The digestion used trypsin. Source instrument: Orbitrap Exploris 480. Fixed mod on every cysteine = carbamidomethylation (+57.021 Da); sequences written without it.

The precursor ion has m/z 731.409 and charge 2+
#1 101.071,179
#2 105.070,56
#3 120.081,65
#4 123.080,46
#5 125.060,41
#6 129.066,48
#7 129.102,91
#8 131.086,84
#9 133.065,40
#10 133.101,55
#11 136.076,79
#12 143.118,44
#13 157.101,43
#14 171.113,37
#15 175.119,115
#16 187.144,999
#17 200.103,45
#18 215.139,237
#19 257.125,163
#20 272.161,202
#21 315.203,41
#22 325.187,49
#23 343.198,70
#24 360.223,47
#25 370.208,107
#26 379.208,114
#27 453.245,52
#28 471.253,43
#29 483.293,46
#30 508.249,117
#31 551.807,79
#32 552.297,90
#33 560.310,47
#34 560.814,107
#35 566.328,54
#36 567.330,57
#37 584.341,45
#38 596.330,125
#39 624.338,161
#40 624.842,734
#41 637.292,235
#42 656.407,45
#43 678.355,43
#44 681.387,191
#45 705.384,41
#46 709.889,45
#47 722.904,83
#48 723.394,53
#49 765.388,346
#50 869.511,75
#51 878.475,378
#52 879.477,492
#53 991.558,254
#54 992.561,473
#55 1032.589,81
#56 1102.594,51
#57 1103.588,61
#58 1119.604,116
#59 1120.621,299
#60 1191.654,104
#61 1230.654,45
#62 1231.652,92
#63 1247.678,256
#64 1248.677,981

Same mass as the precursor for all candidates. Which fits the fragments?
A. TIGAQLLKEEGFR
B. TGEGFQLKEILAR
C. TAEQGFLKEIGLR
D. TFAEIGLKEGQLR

A
Matches among the b and y ions: 16 for A, 3 for B, 1 for C and 1 for D.

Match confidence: high
Ions assigned: imm Q at 101.071, imm F at 120.081, GA internal at 129.066, IG-CO internal at 143.118, IG internal at 171.113, y1 at 175.119, a2 at 187.144, AQ internal at 200.103, b2 at 215.139, GAQ internal at 257.125, b3 at 272.161, a4 at 315.203, b4-H2O at 325.187, b4 at 343.198, IGAQ internal at 370.208, y3 at 379.208, b5-H2O at 453.245, b5 at 471.253, y4 at 508.249, y9-NH3(2+) at 551.807, y9(2+) at 560.310, b6-H2O at 566.328, b6 at 584.341, y11(2+) at 624.338, y5 at 637.292, prec-NH3(2+) at 722.904, y6 at 765.388, y7 at 878.475, y8 at 991.558, y9-NH3 at 1102.594, y9-NH3 isotope at 1103.588, y9 at 1119.604, y11-NH3 at 1230.654, y11 at 1247.678